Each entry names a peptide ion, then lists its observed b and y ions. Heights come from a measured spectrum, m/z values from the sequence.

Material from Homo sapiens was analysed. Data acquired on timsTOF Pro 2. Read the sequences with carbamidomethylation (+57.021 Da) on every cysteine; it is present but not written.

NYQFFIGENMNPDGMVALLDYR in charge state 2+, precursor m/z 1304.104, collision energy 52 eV
338.182 42 y2
406.172 45 b3
453.209 48 y3
553.241 73 b4
566.293 70 y4
679.377 62 y5
700.309 52 b5
750.414 64 y6
813.393 100 b6
849.483 83 y7
870.414 44 b7
980.523 31 y8
999.457 22 b8
1037.545 26 y9
1113.500 48 b9
1244.541 38 b10
1249.625 58 y11
1358.583 40 b11
1363.667 35 y12
1455.636 12 b12
1494.708 39 y13
1608.751 18 y14

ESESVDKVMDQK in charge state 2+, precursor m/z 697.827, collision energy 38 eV
390.198 79 y3
620.307 58 y5
748.402 51 y6
863.429 100 y7
962.498 89 y8
1120.483 77 b10

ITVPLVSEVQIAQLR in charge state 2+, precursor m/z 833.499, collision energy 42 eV
215.139 73 b2
288.203 71 y2
411.260 38 b4
416.262 70 y3
487.299 55 y4
524.344 36 b5
600.383 54 y5
623.413 39 b6
728.441 100 y6
827.510 40 y7
938.556 25 b9
956.552 57 y8
1043.584 50 y9
1066.614 35 b10
1142.653 39 y10
1179.698 36 b11
1255.737 24 y11
1352.790 32 y12

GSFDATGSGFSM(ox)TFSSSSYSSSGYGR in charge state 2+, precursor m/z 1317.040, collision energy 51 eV
478.193 100 b5
579.241 71 b6
626.289 98 y6
713.321 19 y7
876.385 55 y8
927.384 24 b10
1371.581 51 y13